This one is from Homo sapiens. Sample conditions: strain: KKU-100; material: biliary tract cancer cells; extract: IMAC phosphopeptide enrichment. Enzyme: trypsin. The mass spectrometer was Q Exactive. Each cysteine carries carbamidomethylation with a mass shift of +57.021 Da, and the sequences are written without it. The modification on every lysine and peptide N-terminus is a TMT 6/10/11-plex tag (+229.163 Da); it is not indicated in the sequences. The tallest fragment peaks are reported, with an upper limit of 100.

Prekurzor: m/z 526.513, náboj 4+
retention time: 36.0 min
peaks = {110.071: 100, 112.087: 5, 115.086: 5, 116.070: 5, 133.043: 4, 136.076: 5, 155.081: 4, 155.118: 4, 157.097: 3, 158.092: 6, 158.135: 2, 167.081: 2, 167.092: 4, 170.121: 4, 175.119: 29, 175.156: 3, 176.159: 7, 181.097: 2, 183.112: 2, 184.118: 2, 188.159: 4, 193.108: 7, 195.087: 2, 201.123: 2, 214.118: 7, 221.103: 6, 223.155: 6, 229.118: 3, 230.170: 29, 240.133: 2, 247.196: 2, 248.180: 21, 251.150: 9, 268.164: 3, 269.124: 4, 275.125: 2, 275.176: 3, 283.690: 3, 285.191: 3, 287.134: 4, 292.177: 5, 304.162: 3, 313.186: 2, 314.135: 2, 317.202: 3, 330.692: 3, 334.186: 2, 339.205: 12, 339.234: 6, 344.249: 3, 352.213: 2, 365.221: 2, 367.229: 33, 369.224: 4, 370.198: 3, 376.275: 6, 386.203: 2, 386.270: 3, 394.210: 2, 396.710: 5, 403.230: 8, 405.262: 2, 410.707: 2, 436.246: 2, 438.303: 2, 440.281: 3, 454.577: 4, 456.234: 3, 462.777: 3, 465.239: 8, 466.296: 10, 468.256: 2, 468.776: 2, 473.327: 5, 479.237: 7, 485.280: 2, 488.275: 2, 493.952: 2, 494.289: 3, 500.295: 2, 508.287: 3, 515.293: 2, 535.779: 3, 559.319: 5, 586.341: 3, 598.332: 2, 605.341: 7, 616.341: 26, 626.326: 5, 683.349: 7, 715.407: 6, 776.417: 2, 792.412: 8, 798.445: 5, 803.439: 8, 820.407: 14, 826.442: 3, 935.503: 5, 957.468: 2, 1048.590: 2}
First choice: HVCGHHLHT(+79.97)VGGVVER
Confidence: 0.99
Molecular formula: C84[13C]4H141N29[15N]O26PS
Calculated monoisotopic mass: 2102.0196 Da
Share of listed intensity explained: 63%
Backbone bonds with an ion: 13 of 15
Protein match: RELT-like protein 1 (RELL1, Q8IUW5)
Precursor neutral mass: 2102.023 Da
Annotated peaks:
110.071 immonium H
367.229 b1
230.170 tag ion
175.119 y1
616.341 y6
820.407 b5
466.296 b2
251.150 HL internal
792.412 a5
403.230 y3
479.237 b6^2
214.118 VGG internal
683.349 b4
158.092 y1-17
339.234 a1
715.407 y7
223.155 HL-28 internal
112.087 immonium R-17
626.326 b3
798.445 y8-98
559.319 y5
935.503 y9-98
133.043 immonium C(cam)
167.092 GH-28 internal
287.134 y2-17
304.162 y2
229.118 VE internal
157.097 VG internal
535.779 b7^2
275.125 HH internal
957.468 b6
468.256 y9-98^2
184.118 b1^2
386.203 y3-17
1048.590 y10-98
195.087 GH internal
313.186 VGGV internal
201.123 VE-28 internal
438.303 a2
410.707 b5^2
598.332 a3